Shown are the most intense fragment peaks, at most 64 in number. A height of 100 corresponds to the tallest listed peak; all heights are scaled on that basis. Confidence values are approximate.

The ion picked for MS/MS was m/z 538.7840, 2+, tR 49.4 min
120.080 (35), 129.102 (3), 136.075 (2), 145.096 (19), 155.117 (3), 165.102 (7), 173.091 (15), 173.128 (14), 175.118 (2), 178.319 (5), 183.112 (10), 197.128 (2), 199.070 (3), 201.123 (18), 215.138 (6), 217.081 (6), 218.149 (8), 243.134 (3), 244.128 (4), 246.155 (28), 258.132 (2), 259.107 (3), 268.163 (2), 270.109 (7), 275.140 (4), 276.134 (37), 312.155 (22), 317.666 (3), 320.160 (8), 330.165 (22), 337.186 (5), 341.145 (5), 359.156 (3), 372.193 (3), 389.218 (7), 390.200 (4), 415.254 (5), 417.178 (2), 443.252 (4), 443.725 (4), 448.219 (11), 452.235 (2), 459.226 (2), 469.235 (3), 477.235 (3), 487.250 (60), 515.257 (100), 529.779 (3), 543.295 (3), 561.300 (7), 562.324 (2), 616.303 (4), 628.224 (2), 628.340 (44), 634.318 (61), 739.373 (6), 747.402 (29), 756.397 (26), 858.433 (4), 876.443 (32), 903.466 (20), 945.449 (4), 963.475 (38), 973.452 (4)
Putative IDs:
- LSEIFPGDAK, probability 99%
Modified residues: none
Intensity explained: 51%
Cleavages seen: 7 of 9
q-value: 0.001
Matched peaks: 120.08: Imm-F; 129.10: y1-H2O; 173.13: a2; 183.11: b2-H2O; 199.07: SE-H2O internal; 201.12: b2; 215.14: EI-CO internal; 217.08: SE internal; 218.15: y2; 243.13: EI internal; 244.13: y5²⁺; 270.11: PGD internal; 312.16: b3-H2O; 317.67: y6²⁺; 330.17: b3; 341.15: PGDA internal; 390.20: y4; 415.25: a4; 417.18: FPGD internal; 443.25: b4; 469.24: y5-H2O; 477.24: SEIF internal; 487.25: y5; 529.78: prec-H2O²⁺; 616.30: y6-H2O; 634.32: y6; 747.40: y7; 858.43: y8-H2O; 876.44: y8; 963.48: y9

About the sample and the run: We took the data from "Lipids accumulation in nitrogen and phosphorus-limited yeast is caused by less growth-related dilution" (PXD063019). The study covers Yarrowia lipolytica and Rhodotorula toruloides. Sample conditions: strain: IFO0880; material: cells; method: label-free data-dependent acquisition, Orbitrap Fusion Lumos. For digestion, trypsin was used. Tandem mass spectra were obtained by HCD.